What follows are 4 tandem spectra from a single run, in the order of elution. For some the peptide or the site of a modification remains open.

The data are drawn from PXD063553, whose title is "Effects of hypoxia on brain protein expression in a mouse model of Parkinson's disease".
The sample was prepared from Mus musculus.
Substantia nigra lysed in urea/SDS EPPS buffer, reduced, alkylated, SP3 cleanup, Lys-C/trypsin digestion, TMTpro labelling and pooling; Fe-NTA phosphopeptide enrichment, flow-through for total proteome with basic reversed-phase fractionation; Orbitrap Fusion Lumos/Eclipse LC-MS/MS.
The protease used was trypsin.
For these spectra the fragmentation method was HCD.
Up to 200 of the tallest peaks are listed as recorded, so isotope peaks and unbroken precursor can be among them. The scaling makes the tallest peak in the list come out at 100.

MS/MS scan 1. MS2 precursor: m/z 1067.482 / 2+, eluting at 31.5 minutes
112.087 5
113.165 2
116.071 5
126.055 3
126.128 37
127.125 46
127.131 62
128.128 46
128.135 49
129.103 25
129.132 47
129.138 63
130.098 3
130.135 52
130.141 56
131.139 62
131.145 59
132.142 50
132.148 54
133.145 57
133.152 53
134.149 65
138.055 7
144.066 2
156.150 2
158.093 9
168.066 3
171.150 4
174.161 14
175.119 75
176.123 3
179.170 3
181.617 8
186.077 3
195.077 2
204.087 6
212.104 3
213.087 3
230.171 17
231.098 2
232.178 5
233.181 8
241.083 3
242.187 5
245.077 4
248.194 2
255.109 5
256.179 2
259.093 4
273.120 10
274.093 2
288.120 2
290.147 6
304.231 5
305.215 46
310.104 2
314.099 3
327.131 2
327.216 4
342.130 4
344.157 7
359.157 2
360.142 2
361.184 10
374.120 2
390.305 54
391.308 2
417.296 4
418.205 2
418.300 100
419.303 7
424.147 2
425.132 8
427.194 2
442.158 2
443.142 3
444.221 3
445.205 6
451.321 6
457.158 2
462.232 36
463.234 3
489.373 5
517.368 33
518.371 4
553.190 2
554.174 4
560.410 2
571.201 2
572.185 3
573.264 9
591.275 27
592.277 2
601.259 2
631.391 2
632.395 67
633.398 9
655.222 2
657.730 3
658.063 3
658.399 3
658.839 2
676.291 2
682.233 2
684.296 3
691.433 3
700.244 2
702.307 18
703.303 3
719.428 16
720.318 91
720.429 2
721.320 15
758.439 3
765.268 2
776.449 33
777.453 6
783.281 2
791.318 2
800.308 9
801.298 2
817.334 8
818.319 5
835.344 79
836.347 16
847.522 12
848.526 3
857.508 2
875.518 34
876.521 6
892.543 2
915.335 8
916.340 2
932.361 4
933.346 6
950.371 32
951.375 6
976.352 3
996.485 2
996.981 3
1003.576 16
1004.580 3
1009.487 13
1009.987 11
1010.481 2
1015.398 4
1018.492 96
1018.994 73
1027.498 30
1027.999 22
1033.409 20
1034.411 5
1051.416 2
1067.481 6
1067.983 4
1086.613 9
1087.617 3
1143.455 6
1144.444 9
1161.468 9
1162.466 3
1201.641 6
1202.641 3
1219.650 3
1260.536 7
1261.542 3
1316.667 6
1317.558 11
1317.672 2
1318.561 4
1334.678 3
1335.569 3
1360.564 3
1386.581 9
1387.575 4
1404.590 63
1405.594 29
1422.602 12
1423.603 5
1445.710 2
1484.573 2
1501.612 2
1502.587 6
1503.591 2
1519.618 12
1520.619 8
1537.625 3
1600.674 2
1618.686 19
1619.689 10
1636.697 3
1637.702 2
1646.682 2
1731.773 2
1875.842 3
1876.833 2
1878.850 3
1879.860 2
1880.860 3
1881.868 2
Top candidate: [+304.2071]-IVDSGVQT[+79.9663]DDEETADR
Conf.: 0.99
Modifications: a TMTpro tag on the N-terminus and phosphorylation on T8 | Molecular formula: C77[13C]7H138N21[15N]2O39P | Calculated mass: 2132.9435 Da | Backbone bonds with an ion: 15 of 15 | Source protein: Protein piccolo (Pclo, Q9QYX7)
Identified fragments:
m/z 112.09: Imm-R-NH3
m/z 126.13: tag reporter
m/z 127.13: tag reporter
m/z 127.13: tag reporter
m/z 128.13: tag reporter
m/z 128.14: tag reporter
m/z 129.13: tag reporter
m/z 129.14: tag reporter
m/z 130.14: tag reporter
m/z 130.14: tag reporter
m/z 131.14: tag reporter
m/z 131.15: tag reporter
m/z 132.14: tag reporter
m/z 132.15: tag reporter
m/z 133.15: tag reporter
m/z 133.15: tag reporter
m/z 134.15: tag reporter
m/z 158.09: y1-NH3
m/z 175.12: y1
m/z 176.12: y1 isotope
m/z 213.09: int. ET-H2O
m/z 231.10: int. ET
m/z 241.08: int. EE-H2O
m/z 245.08: int. DE
m/z 259.09: int. EE
m/z 273.12: y2-NH3
m/z 288.12: int. TAD
m/z 290.15: y2
m/z 305.22: cleaved tag
m/z 342.13: int. EET-H2O
m/z 344.16: y3-NH3
m/z 359.16: int. VDSG
m/z 360.14: int. EET
m/z 361.18: y3
m/z 374.12: int. DEE
m/z 390.31: a1
m/z 391.31: a1 isotope
m/z 418.30: b1
m/z 419.30: b1 isotope
m/z 444.22: y4-H2O
m/z 445.21: y4-NH3
m/z 462.23: y4
m/z 463.23: y4 isotope
m/z 489.37: a2
m/z 517.37: b2
m/z 518.37: b2 isotope
m/z 573.26: y5-H2O
m/z 591.28: y5
m/z 592.28: y5 isotope
m/z 632.40: b3
m/z 633.40: b3 isotope
m/z 691.43: a4
m/z 702.31: y6-H2O
m/z 719.43: b4
m/z 720.32: y6
m/z 720.43: b4 isotope
m/z 721.32: y6 isotope
m/z 758.44: b5-H2O
m/z 776.45: b5
m/z 777.45: b5 isotope
m/z 817.33: y7-H2O
m/z 818.32: y7-NH3
m/z 835.34: y7
m/z 836.35: y7 isotope
m/z 847.52: a6
m/z 848.53: a6 isotope
m/z 857.51: b6-H2O
m/z 875.52: b6
m/z 876.52: b6 isotope
m/z 932.36: y8-H2O
m/z 933.35: y8-NH3
m/z 950.37: y8
m/z 951.38: y8 isotope
m/z 1003.58: b7
m/z 1004.58: b7 isotope
m/z 1018.49: precursor-H3PO4++
m/z 1018.99: precursor-H3PO4++ isotope
m/z 1033.41: y9-H3PO4
m/z 1034.41: y9-H3PO4 isotope
m/z 1067.48: precursor++
m/z 1067.98: precursor++ isotope
m/z 1086.61: b8-H3PO4
m/z 1087.62: b8-H3PO4 isotope
m/z 1161.47: y10-H3PO4
m/z 1162.47: y10-H3PO4 isotope
m/z 1201.64: b9-H3PO4
m/z 1202.64: b9-H3PO4 isotope
m/z 1260.54: y11-H3PO4
m/z 1261.54: y11-H3PO4 isotope
m/z 1316.67: b10-H3PO4
m/z 1317.56: y12-H3PO4
m/z 1317.67: b10-H3PO4 isotope
m/z 1318.56: y12-H3PO4 isotope
m/z 1404.59: y13-H3PO4
m/z 1405.59: y13-H3PO4 isotope
m/z 1445.71: b11-H3PO4
m/z 1519.62: y14-H3PO4
m/z 1520.62: y14-H3PO4 isotope
m/z 1618.69: y15-H3PO4
m/z 1619.69: y15-H3PO4 isotope

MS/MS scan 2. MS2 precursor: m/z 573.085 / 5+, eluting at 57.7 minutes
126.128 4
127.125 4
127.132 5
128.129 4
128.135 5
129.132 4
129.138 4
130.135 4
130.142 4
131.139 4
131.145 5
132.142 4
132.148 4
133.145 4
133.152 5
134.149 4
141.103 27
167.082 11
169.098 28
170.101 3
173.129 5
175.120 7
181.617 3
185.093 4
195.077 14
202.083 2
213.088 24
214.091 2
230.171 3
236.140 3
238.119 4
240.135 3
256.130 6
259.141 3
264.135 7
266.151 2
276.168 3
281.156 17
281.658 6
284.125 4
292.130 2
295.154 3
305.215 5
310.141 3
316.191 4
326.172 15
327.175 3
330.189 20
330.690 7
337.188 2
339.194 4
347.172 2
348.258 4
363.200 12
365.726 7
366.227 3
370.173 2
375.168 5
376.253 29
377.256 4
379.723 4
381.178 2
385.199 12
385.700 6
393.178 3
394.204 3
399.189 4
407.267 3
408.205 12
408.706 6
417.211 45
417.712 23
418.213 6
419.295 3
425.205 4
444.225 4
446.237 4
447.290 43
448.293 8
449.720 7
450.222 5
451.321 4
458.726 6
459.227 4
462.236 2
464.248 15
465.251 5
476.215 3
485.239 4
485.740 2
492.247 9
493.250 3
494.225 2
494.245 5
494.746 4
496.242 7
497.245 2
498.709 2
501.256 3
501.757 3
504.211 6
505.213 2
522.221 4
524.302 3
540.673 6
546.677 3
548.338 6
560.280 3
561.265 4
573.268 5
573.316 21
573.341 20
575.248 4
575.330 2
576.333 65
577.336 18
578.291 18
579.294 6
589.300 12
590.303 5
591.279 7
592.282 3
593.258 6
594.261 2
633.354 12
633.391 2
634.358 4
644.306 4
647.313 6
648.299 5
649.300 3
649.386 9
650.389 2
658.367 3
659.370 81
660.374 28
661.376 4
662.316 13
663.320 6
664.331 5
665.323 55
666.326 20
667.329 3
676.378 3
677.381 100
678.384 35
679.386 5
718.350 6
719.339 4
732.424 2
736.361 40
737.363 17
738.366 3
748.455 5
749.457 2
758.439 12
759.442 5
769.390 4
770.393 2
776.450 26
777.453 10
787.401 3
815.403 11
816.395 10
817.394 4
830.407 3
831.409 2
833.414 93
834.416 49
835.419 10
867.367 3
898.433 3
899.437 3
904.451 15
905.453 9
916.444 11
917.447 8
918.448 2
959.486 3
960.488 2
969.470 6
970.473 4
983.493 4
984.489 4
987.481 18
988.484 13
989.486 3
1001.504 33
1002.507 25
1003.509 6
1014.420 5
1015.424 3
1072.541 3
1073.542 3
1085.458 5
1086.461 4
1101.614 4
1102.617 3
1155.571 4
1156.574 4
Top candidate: [+304.2071]-AAETVPDLPS[+79.9663]PPTEAPAPASNTSTR
Conf.: 0.90
Close rivals: [+304.2071]-AAETVPDLPSPPT[+79.9663]EAPAPASNTSTR 0.05
Modifications: a TMTpro tag on the N-terminus and phosphorylation on S10 | Molecular formula: C113[13C]7H195N30[15N]2O46P | Calculated mass: 2860.3816 Da | Backbone bonds with an ion: 17 of 24 | Source protein: TOM1-like protein 2 (Tom1l2, Q5SRX1)
Identified fragments, assuming the first:
m/z 126.13: tag reporter
m/z 127.13: tag reporter
m/z 127.13: tag reporter
m/z 128.13: tag reporter
m/z 128.14: tag reporter
m/z 129.13: tag reporter
m/z 129.14: tag reporter
m/z 130.14: tag reporter
m/z 130.14: tag reporter
m/z 131.14: tag reporter
m/z 131.15: tag reporter
m/z 132.14: tag reporter
m/z 132.15: tag reporter
m/z 133.15: tag reporter
m/z 133.15: tag reporter
m/z 134.15: tag reporter
m/z 141.10: int. AP-CO
m/z 169.10: int. AP
m/z 170.10: int. AP isotope
m/z 175.12: y1
m/z 185.09: int. PD-CO
m/z 202.08: int. SN
m/z 213.09: int. PD
m/z 214.09: int. PD isotope
m/z 238.12: int. PAS-H2O
m/z 240.14: int. APA
m/z 256.13: int. PAS
m/z 259.14: y2-NH3
m/z 266.15: int. PAP
m/z 276.17: y2
m/z 305.22: cleaved tag
m/z 326.17: int. PDL
m/z 327.18: int. PDL isotope
m/z 337.19: int. APAP
m/z 348.26: a1
m/z 363.20: y3
m/z 370.17: int. PASN
m/z 376.25: b1
m/z 377.26: b1 isotope
m/z 399.19: int. PTEA
m/z 408.21: y8-H2O++
m/z 408.71: y8-H2O++ isotope
m/z 417.21: y8++
m/z 417.71: y8++ isotope
m/z 418.21: y8++ 2nd isotope
m/z 419.30: a2
m/z 425.21: int. PPTE
m/z 446.24: y4-H2O
m/z 447.29: b2
m/z 448.29: b2 isotope
m/z 464.25: y4
m/z 465.25: y4 isotope
m/z 492.25: y10-H2O++
m/z 496.24: int. PPTEA
m/z 497.25: int. PPTEA isotope
m/z 501.26: y10++
m/z 501.76: y10++ isotope
m/z 548.34: a3
m/z 560.28: y5-H2O
m/z 561.27: y5-NH3
m/z 576.33: b3
m/z 577.34: b3 isotope
m/z 578.29: y5
m/z 579.29: y5 isotope
m/z 647.31: y6-H2O
m/z 648.30: y6-NH3
m/z 649.30: y6-NH3 isotope
m/z 649.39: a4
m/z 650.39: a4 isotope
m/z 659.37: b4-H2O
m/z 660.37: b4-H2O isotope
m/z 661.38: b4-H2O 2nd isotope
m/z 665.32: y6
m/z 666.33: y6 isotope
m/z 667.33: y6 2nd isotope
m/z 677.38: b4
m/z 678.38: b4 isotope
m/z 679.39: b4 2nd isotope
m/z 718.35: y7-H2O
m/z 719.34: y7-NH3
m/z 736.36: y7
m/z 737.36: y7 isotope
m/z 738.37: y7 2nd isotope
m/z 748.46: a5
m/z 749.46: a5 isotope
m/z 758.44: b5-H2O
m/z 759.44: b5-H2O isotope
m/z 776.45: b5
m/z 777.45: b5 isotope
m/z 815.40: y8-H2O
m/z 816.40: y8-NH3
m/z 817.39: y8-NH3 isotope
m/z 833.41: y8
m/z 834.42: y8 isotope
m/z 835.42: y8 2nd isotope
m/z 904.45: y9
m/z 905.45: y9 isotope
m/z 983.49: y10-H2O
m/z 984.49: y10-H2O isotope
m/z 1001.50: y10
m/z 1002.51: y10 isotope
m/z 1003.51: y10 2nd isotope
m/z 1072.54: y11
m/z 1073.54: y11 isotope
m/z 1101.61: b8
m/z 1102.62: b8 isotope

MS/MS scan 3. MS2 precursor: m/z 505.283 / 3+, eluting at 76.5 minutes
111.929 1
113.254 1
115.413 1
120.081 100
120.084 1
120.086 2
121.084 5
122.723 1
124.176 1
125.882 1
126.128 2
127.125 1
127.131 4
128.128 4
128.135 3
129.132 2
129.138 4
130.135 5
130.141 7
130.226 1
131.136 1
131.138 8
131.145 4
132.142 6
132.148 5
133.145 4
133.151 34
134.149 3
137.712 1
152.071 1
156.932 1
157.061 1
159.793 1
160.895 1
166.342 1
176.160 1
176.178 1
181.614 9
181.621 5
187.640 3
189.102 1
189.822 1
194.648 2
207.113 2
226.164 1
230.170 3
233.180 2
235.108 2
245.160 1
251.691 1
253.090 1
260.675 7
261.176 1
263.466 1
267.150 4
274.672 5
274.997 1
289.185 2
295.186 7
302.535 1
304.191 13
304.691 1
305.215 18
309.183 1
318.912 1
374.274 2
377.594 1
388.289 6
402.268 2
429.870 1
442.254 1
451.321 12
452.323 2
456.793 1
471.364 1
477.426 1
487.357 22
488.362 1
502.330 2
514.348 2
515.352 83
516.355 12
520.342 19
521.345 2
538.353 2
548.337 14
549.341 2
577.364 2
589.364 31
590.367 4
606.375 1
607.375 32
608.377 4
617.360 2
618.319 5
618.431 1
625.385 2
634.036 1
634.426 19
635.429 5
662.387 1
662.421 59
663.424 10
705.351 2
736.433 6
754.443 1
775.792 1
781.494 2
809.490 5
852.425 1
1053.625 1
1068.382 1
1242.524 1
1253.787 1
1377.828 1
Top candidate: [+304.2071]-PLFFS[+79.9663]SK[+304.2071]
Conf.: 0.90
Modifications: a TMTpro tag on the N-terminus, phosphorylation on S5 and a TMTpro tag on K7 | Molecular formula: C57[13C]14H111N10[15N]4O19P | Calculated mass: 1512.8239 Da | Backbone bonds with an ion: 6 of 6
Identified fragments:
m/z 120.08: Imm-F
m/z 121.08: Imm-F isotope
m/z 126.13: tag reporter
m/z 127.13: tag reporter
m/z 127.13: tag reporter
m/z 128.13: tag reporter
m/z 128.14: tag reporter
m/z 129.13: tag reporter
m/z 129.14: tag reporter
m/z 130.14: tag reporter
m/z 130.14: tag reporter
m/z 131.14: tag reporter
m/z 131.14: tag reporter
m/z 131.15: tag reporter
m/z 132.14: tag reporter
m/z 132.15: tag reporter
m/z 133.15: tag reporter
m/z 133.15: tag reporter
m/z 134.15: tag reporter
m/z 226.16: y1++
m/z 260.68: y2-H2O++
m/z 261.18: y2-H2O++ isotope
m/z 304.19: y3-H3PO4++
m/z 304.69: y3-H3PO4++ isotope
m/z 305.22: cleaved tag
m/z 374.27: a1
m/z 402.27: b1
m/z 451.32: y1
m/z 452.32: y1 isotope
m/z 487.36: a2
m/z 488.36: a2 isotope
m/z 515.35: b2
m/z 516.36: b2 isotope
m/z 520.34: y2-H2O
m/z 521.35: y2-H2O isotope
m/z 538.35: y2
m/z 607.38: y3-H3PO4
m/z 608.38: y3-H3PO4 isotope
m/z 634.43: a3
m/z 635.43: a3 isotope
m/z 662.42: b3
m/z 663.42: b3 isotope
m/z 705.35: y3
m/z 754.44: y4-H3PO4
m/z 781.49: a4
m/z 809.49: b4
m/z 852.43: y4

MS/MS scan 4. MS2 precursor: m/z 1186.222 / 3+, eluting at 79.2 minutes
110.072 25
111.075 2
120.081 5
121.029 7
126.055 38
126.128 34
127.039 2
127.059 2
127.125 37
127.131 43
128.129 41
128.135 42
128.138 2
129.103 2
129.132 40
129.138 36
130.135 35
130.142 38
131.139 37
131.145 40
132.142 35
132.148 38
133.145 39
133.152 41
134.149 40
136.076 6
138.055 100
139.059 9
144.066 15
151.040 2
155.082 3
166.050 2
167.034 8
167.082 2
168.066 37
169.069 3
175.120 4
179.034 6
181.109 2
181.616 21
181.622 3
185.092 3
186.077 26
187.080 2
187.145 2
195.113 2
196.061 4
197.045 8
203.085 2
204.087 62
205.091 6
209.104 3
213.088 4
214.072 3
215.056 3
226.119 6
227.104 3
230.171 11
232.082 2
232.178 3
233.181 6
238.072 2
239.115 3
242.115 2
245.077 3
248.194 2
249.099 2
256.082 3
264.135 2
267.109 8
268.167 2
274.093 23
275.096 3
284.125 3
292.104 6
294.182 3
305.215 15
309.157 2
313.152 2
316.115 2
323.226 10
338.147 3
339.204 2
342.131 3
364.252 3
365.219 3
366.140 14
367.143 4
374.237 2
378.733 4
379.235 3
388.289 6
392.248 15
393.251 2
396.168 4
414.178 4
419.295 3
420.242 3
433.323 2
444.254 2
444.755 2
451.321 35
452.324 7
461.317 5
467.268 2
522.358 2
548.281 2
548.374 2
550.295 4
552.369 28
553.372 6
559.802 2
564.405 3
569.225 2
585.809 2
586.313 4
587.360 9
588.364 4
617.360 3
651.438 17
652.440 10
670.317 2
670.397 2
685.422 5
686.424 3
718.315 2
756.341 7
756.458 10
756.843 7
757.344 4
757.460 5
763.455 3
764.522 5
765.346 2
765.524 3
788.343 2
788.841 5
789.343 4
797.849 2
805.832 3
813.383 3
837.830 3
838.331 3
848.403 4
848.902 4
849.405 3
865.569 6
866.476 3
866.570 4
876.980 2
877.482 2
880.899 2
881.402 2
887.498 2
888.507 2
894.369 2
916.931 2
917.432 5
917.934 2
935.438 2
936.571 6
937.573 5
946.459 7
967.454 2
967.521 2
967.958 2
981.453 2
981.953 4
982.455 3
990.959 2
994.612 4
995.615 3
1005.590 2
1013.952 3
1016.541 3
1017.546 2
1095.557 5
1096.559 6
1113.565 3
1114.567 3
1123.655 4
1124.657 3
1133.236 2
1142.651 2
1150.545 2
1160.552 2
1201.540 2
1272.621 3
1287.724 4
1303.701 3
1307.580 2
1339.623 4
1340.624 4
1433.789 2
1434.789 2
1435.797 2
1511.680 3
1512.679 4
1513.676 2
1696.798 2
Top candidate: [+304.2071]-RGS[+79.9663]M[+15.9949]FYDEDGDLAHEFYEETIVTK[+304.2071]
Conf.: 0.75
Close rivals: [+304.2071]-RGSM[+15.9949]FY[+79.9663]DEDGDLAHEFYEETIVTK[+304.2071] 0.10
Source protein: Tumor suppressor candidate 2 (Tusc2, Q9WVF8)
Identified fragments, assuming the first:
m/z 110.07: Imm-H
m/z 111.08: Imm-H isotope
m/z 120.08: Imm-F
m/z 126.13: tag reporter
m/z 127.13: tag reporter
m/z 127.13: tag reporter
m/z 128.13: tag reporter
m/z 128.14: tag reporter
m/z 128.14: tag reporter
m/z 129.13: tag reporter
m/z 129.14: tag reporter
m/z 130.14: tag reporter
m/z 130.14: tag reporter
m/z 131.14: tag reporter
m/z 131.15: tag reporter
m/z 132.14: tag reporter
m/z 132.15: tag reporter
m/z 133.15: tag reporter
m/z 133.15: tag reporter
m/z 134.15: tag reporter
m/z 136.08: Imm-Y
m/z 294.18: b3-H3PO4++
m/z 305.22: cleaved tag
m/z 433.32: a1
m/z 451.32: y1
m/z 452.32: y1 isotope
m/z 461.32: b1
m/z 552.37: y2
m/z 553.37: y2 isotope
m/z 587.36: b3-H3PO4
m/z 588.36: b3-H3PO4 isotope
m/z 651.44: y3
m/z 652.44: y3 isotope
m/z 764.52: y4
m/z 765.52: y4 isotope
m/z 788.34: b11-H3PO4++
m/z 865.57: y5
m/z 866.57: y5 isotope
m/z 994.61: y6
m/z 995.62: y6 isotope
m/z 1123.66: y7
m/z 1124.66: y7 isotope
m/z 1433.79: y9
m/z 1434.79: y9 isotope
m/z 1435.80: y9 2nd isotope